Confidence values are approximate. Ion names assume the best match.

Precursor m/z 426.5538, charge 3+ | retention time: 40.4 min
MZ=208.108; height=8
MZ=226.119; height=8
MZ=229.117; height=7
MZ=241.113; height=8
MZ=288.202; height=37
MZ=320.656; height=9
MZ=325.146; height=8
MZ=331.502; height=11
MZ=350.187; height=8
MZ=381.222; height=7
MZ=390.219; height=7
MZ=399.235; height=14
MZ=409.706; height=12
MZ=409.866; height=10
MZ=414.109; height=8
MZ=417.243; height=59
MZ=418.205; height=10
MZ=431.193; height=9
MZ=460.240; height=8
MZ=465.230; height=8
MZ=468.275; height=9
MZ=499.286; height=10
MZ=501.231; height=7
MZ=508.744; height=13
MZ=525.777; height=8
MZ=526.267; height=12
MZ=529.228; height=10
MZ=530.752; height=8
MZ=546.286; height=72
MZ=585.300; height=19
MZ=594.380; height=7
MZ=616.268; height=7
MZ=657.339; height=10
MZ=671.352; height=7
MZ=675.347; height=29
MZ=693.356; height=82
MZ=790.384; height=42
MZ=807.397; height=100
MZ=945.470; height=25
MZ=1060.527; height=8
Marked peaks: 288.202 is y2 | 417.243 is y3 | 546.286 is y4 | 693.356 is y5 | 807.397 is y6 | 229.117 is b2 | 585.300 is b5 | 399.235 is y3-H2O | 675.347 is y5-H2O | 325.146 is b3-H2O
Best hit: DLNKNFEELR (very high)
Modified residues: none
Molecular formula: C55H88N16O19
Error: -1.2 ppm
Matched intensity: 58%
Source protein: Outer membrane efflux protein (Fjoh_4293, A5FBX4)
Residues: 395-404
Measured neutral mass: 1276.640 Da
Order not shown by the fragments: D1-L2, N3-K4, L9-R10

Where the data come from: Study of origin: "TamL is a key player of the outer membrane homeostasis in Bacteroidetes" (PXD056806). This sample is of Flavobacterium johnsoniae origin. The sample: medium: CYE medium. Proteins were subjected to digestion with trypsin. MS instrument: timsTOF Pro.